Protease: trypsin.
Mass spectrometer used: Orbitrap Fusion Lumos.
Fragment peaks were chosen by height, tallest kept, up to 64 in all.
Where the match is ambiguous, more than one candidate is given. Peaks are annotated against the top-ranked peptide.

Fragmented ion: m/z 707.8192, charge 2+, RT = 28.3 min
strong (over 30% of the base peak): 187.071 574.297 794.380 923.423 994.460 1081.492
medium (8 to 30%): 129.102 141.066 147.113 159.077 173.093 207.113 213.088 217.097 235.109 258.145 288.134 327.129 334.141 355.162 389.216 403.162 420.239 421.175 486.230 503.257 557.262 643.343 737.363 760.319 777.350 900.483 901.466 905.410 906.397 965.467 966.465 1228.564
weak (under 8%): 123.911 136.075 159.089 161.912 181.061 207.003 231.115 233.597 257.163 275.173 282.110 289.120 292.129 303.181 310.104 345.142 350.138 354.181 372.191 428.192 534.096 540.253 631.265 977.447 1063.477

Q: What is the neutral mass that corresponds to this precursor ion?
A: With 1.00728 as the proton mass, (m/z − 1.00728) × 2 = 1413.624 Da.

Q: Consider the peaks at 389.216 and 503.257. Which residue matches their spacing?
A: Peak-to-peak difference 114.041; matches asparagine (N), residue mass 114.043.

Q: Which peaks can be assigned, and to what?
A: 129.102 [y1-H2O] | 136.075 [Y immonium] | 147.113 [y1] | 159.077 [a2] | 187.071 [b2] | 207.113 [internal FS-CO] | 217.097 [internal FS-H2O] | 235.109 [internal FS] | 257.163 [y2-H2O] | 258.145 [y2-NH3] | 275.173 [y2] | 334.141 [b3] | 345.142 [internal SADA] | 350.138 [internal DAY] | 372.191 [y3-NH3] | 389.216 [y3] | 403.162 [b4-H2O] | 421.175 [b4] | 428.192 [internal ANNQ] | 486.230 [y4-NH3] | 503.257 [y4] | 557.262 [y5-NH3] | 574.297 [y5] | 737.363 [y6] | 905.410 [y8-H2O] | 906.397 [y8-NH3] | 923.423 [y8] | 977.447 [y9-NH3] | 994.460 [y9] | 1063.477 [y10-H2O] | 1081.492 [y10] | 1228.564 [y11]

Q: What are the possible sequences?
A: GEFSADAYANNQK - 99%

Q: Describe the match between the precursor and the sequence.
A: m/z (calc) = 707.8153; error = +5.5 ppm.

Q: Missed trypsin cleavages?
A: No site was missed.

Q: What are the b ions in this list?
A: b2, b3 and b4.